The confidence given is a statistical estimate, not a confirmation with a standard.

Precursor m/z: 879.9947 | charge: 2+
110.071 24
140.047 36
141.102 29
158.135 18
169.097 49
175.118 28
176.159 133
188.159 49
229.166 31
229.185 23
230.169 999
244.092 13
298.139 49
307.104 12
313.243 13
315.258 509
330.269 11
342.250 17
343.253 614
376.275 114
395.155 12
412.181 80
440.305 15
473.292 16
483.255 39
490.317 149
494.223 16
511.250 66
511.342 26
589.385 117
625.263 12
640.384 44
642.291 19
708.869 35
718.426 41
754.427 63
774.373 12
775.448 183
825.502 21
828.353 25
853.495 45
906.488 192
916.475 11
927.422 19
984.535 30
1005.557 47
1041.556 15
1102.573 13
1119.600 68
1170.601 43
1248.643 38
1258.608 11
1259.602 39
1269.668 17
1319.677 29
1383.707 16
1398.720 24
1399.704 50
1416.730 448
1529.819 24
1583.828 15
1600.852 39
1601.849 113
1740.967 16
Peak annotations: y1 376.275, y2 490.317, y3 589.385, y4 718.426, y5 775.448, y6 906.488, y7 1005.557, y8 1119.600, y9 1248.643, y10 1319.677, y11 1416.730, y11++ 708.869, b1 343.253, b2 440.305, b3 511.342, b4 640.384, b5 754.427, b6 853.495, b7 984.535, b8 1041.556, b9 1170.601, b10 1269.668, b11 1383.707, y2-NH3 473.292, y8-NH3 1102.573, y11-H2O 1398.720, y11-NH3 1399.704, a1 315.258, a6 825.502, internal PA-CO 141.102, internal PA 169.097, internal EN 244.092, internal PAE 298.139, internal PAEN 412.181, internal PAENV 511.250, internal PAENVM 642.291, cleaved tag 230.169
Proposed peptides:
1. [TMT6plex]-IPAENVMGEVNK[TMT6plex] - 0.99
Elemental formula: C71[13C]8H133N17[15N]2O23S | Calculated mass: 1757.9752 Da | Precursor error: -0.2 ppm | Explained intensity: 84% | Species: Nematostella vectensis

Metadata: Source organism: Nematostella vectensis. Proteins were cut into peptides with trypsin. Acquisition was done on Q Exactive.